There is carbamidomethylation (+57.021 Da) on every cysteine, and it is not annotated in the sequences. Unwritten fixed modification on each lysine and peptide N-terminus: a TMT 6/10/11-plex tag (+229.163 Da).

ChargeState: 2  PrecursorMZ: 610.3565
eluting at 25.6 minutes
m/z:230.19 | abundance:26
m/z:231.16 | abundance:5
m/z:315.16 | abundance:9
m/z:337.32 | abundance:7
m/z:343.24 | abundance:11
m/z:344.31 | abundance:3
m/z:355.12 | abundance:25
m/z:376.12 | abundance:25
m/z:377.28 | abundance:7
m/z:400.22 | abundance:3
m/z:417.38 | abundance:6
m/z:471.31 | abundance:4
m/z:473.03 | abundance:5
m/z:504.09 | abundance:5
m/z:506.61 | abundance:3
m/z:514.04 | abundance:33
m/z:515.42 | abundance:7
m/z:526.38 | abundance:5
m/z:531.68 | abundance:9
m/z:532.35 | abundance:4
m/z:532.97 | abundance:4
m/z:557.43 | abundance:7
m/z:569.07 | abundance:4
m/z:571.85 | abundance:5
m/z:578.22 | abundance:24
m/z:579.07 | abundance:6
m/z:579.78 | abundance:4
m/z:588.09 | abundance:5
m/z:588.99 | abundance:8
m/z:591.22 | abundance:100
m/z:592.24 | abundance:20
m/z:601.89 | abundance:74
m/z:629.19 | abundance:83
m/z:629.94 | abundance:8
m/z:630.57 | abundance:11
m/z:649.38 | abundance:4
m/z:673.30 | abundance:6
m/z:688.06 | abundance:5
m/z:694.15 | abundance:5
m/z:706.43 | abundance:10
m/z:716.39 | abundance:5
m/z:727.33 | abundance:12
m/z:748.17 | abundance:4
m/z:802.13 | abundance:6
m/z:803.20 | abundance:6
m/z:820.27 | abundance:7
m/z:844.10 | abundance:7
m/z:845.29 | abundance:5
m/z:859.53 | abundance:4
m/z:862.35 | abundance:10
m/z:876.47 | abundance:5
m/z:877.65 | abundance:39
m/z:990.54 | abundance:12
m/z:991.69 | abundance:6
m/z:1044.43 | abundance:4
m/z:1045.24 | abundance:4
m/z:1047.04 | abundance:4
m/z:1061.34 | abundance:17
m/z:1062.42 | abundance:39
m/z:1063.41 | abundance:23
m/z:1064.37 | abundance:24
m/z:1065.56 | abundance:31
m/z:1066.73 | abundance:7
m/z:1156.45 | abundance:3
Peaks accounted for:
376.12: y_1
504.09: y_2
591.22: y_3
706.43: y_4
820.27: y_5
877.65: y_6
343.24: b_1
400.22: b_2
514.04: b_3
629.19: b_4
716.39: b_5
315.16: a_1
377.28: y_1 13C
592.24: y_3 13C
Peptide: LGNDSQK
Match confidence: almost certain, 99%
Mods: only the fixed ones
Chemical formula: C46[13C]8H92N12[15N]2O17
Calculated mass: 1218.6974 Da
Mass error: +0.9 ppm
Explained intensity: 41%
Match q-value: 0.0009
Measured neutral mass: 1218.698 Da

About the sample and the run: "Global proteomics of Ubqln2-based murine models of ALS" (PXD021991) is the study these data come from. The study's record names Homo sapiens and Mus musculus. Conditions of this sample: material: hippocampus; tmt channels: Ubqln2 knockout and wild type littermates mixed; method: TMT10-plex SPS-MS3, Orbitrap Fusion; fraction: 6. Proteins were cut into peptides with trypsin. Fragmentation type: CID. Low-resolution MS/MS; allow 0.5 m/z on fragment masses.